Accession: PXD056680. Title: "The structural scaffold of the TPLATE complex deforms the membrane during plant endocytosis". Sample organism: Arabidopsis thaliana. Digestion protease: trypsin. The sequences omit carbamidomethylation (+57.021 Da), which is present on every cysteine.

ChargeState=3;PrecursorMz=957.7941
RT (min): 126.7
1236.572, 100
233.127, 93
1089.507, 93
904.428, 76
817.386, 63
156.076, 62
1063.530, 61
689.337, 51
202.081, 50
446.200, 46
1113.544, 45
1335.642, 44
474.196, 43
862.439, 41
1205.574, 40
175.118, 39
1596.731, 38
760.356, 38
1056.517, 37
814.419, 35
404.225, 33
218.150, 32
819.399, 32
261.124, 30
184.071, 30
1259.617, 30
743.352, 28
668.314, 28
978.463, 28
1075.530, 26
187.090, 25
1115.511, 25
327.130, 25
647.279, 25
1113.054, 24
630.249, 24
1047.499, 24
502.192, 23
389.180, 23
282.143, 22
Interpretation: [Carbamyl]-TGPYGQIFRPDNFVFGQSGAGNNWAK 85%; something else 15%
Formula: C130H183N37O38
Precursor error: +2.8 ppm
Intensity explained: 72%
Cleavages seen: 15 of 25
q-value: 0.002
Precursor neutral mass: 2870.360 Da
Stretches of unproven order: T1-G2, P3-Y4, G5-Q6, F8-R9, P10-D11, N12-F13, G16-Q17, G21-N23, A25-K26
What each peak is:
- 184.071: b2-H2O
- 202.081: b2
- 218.150: y2
- 233.127: int. PY-CO
- 261.124: int. PY
- 327.130: int. PDN
- 404.225: y3
- 446.200: int. PYGQ
- 474.196: int. PDNF
- 630.249: b6-NH3
- 647.279: b6
- 668.314: y13++
- 689.337: y6
- 743.352: y7-NH3
- 760.356: b7
- 817.386: y8
- 904.428: y9
- 1047.499: b19-H2O++
- 1056.517: b19++
- 1063.530: b9
- 1089.507: y11
- 1113.054: y20++
- 1205.574: y22++
- 1236.572: y12
- 1335.642: y13
- 1596.731: y15